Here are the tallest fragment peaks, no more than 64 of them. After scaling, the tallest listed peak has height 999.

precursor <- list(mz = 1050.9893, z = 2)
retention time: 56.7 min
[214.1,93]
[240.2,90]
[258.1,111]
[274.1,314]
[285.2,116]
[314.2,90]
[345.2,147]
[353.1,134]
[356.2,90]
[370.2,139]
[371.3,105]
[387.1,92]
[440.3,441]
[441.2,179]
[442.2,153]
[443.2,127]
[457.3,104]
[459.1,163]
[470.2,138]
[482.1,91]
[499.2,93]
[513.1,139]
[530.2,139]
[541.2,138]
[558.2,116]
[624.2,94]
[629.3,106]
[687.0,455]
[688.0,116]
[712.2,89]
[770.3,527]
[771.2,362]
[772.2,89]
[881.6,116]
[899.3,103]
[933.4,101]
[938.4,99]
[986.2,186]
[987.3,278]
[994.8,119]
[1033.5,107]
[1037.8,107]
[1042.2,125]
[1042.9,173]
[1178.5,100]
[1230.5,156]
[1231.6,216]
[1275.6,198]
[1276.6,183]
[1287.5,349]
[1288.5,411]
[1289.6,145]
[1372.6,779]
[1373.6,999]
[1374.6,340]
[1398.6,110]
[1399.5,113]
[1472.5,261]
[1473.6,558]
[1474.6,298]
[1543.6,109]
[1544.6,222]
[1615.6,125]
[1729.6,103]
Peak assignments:
274.1 b(3)
345.2 a(4)
457.3 y(3)
459.1 a(5)
470.2 b(5)-NH3
530.2 a(6)
541.2 b(6)-NH3
558.2 b(6)
629.3 b(7)
770.3 y(6)
899.3 y(7)
986.2 y(8)
1042.2 precursor-H2O++
1230.5 y(10)
1287.5 y(11)
1398.6 y(12)-NH3
1399.5 y(12)-NH3 isotope
1472.5 y(13)
1543.6 y(14)
Shortlist: {"VCAVNAAGQGPFSEPSEFYK": "high, 90%"}
Elemental formula: C94H137N23O30S | Monoisotopic mass: 2099.9622 Da | Precursor mass error: +0.9 ppm | Share of listed intensity explained: 27% | Protein: Titin (TTN, Q8WZ42)

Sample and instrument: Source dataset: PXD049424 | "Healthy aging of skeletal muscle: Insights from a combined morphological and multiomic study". The sample is from Homo sapiens. The sample: material: skeletal muscle biopsy; clinical group: healthy (no neuromuscular disorder); extract: whole tissue protein lysate, tryptic digest. The proteins underwent trypsin digestion. Acquisition: HCD on Orbitrap Fusion Lumos. The fragment scans are low resolution (about ±0.5 m/z).